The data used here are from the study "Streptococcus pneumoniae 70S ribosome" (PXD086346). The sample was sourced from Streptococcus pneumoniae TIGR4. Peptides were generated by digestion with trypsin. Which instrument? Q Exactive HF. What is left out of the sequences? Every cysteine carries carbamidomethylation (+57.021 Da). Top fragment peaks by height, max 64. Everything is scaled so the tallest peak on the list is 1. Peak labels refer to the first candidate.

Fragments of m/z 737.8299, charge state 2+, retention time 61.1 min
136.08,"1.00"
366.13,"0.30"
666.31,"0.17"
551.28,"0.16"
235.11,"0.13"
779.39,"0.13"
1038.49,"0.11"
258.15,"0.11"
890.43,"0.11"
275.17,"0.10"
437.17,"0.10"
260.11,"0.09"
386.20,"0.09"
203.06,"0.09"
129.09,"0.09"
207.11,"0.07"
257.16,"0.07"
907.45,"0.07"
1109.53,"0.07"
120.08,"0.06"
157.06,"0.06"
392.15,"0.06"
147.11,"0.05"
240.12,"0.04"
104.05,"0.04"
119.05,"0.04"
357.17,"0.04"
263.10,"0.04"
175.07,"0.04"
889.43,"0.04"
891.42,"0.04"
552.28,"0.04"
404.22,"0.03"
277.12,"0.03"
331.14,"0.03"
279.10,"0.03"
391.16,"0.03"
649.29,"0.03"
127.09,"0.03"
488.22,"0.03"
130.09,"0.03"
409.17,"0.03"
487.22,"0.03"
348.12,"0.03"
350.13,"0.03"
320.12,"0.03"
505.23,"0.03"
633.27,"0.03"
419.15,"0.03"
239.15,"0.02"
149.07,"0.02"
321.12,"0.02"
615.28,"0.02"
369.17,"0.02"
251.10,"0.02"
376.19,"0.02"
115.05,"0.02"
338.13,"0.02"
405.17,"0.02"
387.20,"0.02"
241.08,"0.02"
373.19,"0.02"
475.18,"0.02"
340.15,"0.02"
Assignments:
ion	m/z
y1 +K	147.11
y2 +Q	275.17
y3 +E	404.22
y4 +F	551.28
y5 +D	666.31
y6 +I	779.39
y7 +Q	907.45
y8 +M	1038.49
y9 +A	1109.53
b2 +SD	203.06
b3 +Y	366.13
b4 +A	437.17
y1-NH3	130.09
y2-H2O	257.16
y2-NH3	258.15
y3-H2O	386.20
y5-NH3	649.29
y7-H2O	889.43
y7-NH3	890.43
b3-H2O	348.12
b4-H2O	419.15
a2	175.07
a3	338.13
a4	409.17
int(YA-CO)	207.11
int(YA)	235.11
int(DY-CO)	251.10
int(MQ)	260.11
int(DF)	263.10
int(FE)	277.12
int(DY)	279.10
int(AMQ)	331.14
int(DYA)	350.13
int(QID)	357.17
int(MQI)	373.19
int(IDF)	376.19
int(DFE)	392.15
int(MQID)	488.22
int(IDFE)	505.23
immonium M	104.05
immonium F	120.08
immonium Y	136.08
Top candidate: SDYAMQIDFEQK, probability 99%
Modifications: none | Calculated monoisotopic mass: 1473.6446 Da | Matched intensity: 85% | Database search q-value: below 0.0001 | Taxon: Streptococcus pneumoniae | Residues whose order the peaks leave open: S1-D2